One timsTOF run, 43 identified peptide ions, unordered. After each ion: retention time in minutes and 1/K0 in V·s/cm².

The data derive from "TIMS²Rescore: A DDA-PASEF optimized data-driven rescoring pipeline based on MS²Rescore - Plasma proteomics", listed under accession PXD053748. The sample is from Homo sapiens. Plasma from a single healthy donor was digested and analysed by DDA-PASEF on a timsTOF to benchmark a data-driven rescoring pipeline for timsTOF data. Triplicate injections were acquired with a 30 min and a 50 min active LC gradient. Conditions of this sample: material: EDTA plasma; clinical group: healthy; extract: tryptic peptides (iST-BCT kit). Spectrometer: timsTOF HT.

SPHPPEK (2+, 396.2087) RT 5.3 min; 1/K0 = 0.785
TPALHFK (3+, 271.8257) RT 21.9 min; 1/K0 = 0.641
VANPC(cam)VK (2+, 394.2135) RT 8.1 min; 1/K0 = 0.739
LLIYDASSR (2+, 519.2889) RT 37.9 min; 1/K0 = 0.863
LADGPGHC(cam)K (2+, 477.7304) RT 5.5 min; 1/K0 = 0.820
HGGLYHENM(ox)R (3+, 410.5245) RT 5.9 min; 1/K0 = 0.778
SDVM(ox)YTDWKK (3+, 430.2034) RT 21.9 min; 1/K0 = 0.736
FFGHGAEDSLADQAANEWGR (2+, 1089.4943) RT 47.3 min; 1/K0 = 1.208
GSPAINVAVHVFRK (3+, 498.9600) RT 42.7 min; 1/K0 = 0.810
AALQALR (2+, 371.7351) RT 20.3 min; 1/K0 = 0.755
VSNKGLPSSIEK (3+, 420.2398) RT 19.5 min; 1/K0 = 0.755
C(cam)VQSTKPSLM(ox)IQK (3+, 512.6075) RT 23.1 min; 1/K0 = 0.820
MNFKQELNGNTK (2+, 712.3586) RT 24.8 min; 1/K0 = 0.990
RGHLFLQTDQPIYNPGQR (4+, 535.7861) RT 42.5 min; 1/K0 = 0.843
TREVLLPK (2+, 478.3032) RT 21.4 min; 1/K0 = 0.851
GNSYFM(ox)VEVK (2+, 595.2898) RT 41.1 min; 1/K0 = 0.910
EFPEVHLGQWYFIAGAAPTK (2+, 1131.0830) RT 51.5 min; 1/K0 = 1.248
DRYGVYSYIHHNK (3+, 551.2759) RT 24.9 min; 1/K0 = 0.836
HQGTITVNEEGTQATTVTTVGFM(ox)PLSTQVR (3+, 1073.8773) RT 48.2 min; 1/K0 = 1.138
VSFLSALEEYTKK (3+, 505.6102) RT 51.2 min; 1/K0 = 0.794
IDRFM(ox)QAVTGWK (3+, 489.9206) RT 39.8 min; 1/K0 = 0.781
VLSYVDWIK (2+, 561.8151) RT 50.7 min; 1/K0 = 0.908
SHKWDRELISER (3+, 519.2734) RT 20.7 min; 1/K0 = 0.797
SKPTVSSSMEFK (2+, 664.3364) RT 23.7 min; 1/K0 = 0.972
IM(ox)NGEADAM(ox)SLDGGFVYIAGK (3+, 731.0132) RT 49.3 min; 1/K0 = 1.017
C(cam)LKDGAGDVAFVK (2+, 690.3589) RT 31.9 min; 1/K0 = 0.999
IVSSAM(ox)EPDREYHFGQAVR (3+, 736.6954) RT 30.5 min; 1/K0 = 0.964
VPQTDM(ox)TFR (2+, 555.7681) RT 18.9 min; 1/K0 = 0.883
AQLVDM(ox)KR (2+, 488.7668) RT 7.6 min; 1/K0 = 0.833
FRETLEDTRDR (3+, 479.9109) RT 13.8 min; 1/K0 = 0.798
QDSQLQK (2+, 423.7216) RT 5.0 min; 1/K0 = 0.792
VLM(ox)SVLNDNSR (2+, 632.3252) RT 29.9 min; 1/K0 = 0.967
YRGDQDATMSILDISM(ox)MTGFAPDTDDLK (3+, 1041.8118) RT 51.7 min; 1/K0 = 1.084
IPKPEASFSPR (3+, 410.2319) RT 28.3 min; 1/K0 = 0.782
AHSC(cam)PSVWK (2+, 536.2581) RT 14.5 min; 1/K0 = 0.838
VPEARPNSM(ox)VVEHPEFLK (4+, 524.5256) RT 37.0 min; 1/K0 = 0.790
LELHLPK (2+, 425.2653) RT 38.2 min; 1/K0 = 0.808
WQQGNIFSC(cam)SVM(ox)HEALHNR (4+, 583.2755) RT 42.1 min; 1/K0 = 0.854
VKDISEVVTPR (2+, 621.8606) RT 27.8 min; 1/K0 = 0.949
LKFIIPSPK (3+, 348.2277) RT 46.7 min; 1/K0 = 0.716
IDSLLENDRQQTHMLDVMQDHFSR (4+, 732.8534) RT 48.0 min; 1/K0 = 0.988
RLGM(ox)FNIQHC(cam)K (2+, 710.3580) RT 21.1 min; 1/K0 = 0.987
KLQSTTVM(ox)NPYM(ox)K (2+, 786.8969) RT 19.0 min; 1/K0 = 1.041